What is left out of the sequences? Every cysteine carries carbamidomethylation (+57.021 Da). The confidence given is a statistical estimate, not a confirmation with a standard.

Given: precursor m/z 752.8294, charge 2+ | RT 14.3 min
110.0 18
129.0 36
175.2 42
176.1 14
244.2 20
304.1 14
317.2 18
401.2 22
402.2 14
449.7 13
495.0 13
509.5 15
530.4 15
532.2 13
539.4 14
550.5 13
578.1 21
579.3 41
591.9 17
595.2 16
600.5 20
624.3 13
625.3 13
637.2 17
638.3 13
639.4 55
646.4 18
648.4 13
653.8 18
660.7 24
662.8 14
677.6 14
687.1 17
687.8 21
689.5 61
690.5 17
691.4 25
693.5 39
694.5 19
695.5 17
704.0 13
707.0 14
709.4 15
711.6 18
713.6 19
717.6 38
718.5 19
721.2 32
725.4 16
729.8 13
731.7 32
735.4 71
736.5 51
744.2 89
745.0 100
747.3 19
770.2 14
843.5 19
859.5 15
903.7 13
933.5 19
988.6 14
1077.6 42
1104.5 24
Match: REDEEAEEAEAAR
Reliability: 0.99
Lower-ranked matches: n/a
Mods: none; Formula: C58H93N19O28; Calculated monoisotopic mass: 1503.6437 Da; Error: +0.3 ppm; Intensity explained: 19%; Cleavages seen: 5 of 12; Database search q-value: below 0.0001; From protein: Uncharacterized protein (TGME49_213010, S8GRI2); Residues: 726-738; Species: Toxoplasma gondii; Precursor neutral mass: 1503.644 Da
Annotated peaks: 129.0 a1, 175.2 y1, 317.2 y3, 401.2 b3, 530.4 b4 or b9++, 646.4 y6, 744.2 prec-H2O++, 859.5 b7, 988.6 b8, 1104.5 y10

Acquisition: Organism(s): Toxoplasma gondii. Cryo-EM structures of the Toxoplasma gondii conoid complexes were determined and conoid proteins identified. Proteomics of isolated conoid preparations (gel-separated, pooled sections) supported protein identification; a single run is deposited. Protease used: trypsin. The instrument was Orbitrap Eclipse. Fragment masses are of low resolution, good to about 0.5 m/z.